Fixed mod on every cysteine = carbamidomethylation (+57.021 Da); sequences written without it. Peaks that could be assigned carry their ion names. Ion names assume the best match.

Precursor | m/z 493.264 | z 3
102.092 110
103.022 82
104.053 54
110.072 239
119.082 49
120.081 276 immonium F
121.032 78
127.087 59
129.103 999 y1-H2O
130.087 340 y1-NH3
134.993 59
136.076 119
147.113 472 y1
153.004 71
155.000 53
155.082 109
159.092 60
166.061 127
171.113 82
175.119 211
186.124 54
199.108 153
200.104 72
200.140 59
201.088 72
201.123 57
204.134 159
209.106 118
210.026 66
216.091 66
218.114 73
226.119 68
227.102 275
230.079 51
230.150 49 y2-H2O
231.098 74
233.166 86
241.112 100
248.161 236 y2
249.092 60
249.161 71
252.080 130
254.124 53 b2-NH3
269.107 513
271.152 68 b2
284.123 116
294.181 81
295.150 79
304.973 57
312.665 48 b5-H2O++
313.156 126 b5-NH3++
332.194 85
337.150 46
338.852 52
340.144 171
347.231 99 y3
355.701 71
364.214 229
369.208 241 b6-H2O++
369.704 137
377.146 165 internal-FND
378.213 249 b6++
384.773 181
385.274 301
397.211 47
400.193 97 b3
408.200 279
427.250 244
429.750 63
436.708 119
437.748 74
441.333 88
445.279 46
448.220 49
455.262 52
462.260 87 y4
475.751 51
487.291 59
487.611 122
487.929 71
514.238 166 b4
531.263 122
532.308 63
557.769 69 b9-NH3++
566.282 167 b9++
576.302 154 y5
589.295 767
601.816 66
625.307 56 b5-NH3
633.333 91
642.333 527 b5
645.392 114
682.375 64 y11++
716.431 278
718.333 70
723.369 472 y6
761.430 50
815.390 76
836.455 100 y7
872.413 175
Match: NRENKIFNDVTK
Estimated confidence: very strong
Molecular formula: C63H104N20O21
Theoretical neutral mass: 1476.7685 Da
Share of listed intensity explained: 38%
Source protein: ATP synthase subunit b, chloroplastic (atpF, D1J795)
Position in protein: 122-133
Observed mass: 1476.770 Da
Order not fixed by the main ion series: none
Looks chimeric with: MHALSIQGK, charge 2, m/z 492.77; its peaks: y2 (204.13) | b2 (269.11) | y3 (332.19) | b3 (340.14) | y4 (445.28) | y5 (532.31) | y6 (645.39) | y7 (716.43)

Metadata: This sample is of Ectocarpus siliculosus origin. Enzyme used for proteolysis: trypsin. Tandem mass spectra were obtained on Q Exactive HF-X by means of HCD fragmentation.